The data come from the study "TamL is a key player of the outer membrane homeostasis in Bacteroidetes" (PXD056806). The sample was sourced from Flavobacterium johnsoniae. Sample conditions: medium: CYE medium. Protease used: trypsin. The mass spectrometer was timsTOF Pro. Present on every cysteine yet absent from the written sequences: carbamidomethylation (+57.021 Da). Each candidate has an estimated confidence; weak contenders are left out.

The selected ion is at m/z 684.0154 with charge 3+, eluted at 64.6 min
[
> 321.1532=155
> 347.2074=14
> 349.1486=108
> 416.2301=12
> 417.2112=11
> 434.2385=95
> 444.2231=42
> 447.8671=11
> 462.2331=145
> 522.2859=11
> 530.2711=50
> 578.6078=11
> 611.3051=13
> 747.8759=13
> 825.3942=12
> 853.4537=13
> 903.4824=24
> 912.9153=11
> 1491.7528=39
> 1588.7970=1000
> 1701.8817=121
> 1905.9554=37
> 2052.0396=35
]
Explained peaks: 321.1532 = a(4), 349.1486 = b(4), 434.2385 = a(5), 444.2231 = b(5)-H2O, 462.2331 = b(5), 522.2859 = y(4), 825.3942 = y(7), 853.4537 = b(9)-H2O, 1491.7528 = y(14), 1588.7970 = y(15), 1701.8817 = y(16), 1905.9554 = y(18)
Proposed peptides:
  SGGFIPGVRPGAETSDFLDK (good, 90%)
Monoisotopic mass: 2049.0167 Da; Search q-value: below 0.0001; From protein: Protein translocase subunit SecY (secY, A0A1M7D911); Residues: 350-369; Protein's organism: Flavobacterium johnsoniae; Observed mass: 2049.024 Da; Residues whose order the peaks leave open: S1-G2, G3-F4, G7-E13, T14-D16, F17-K20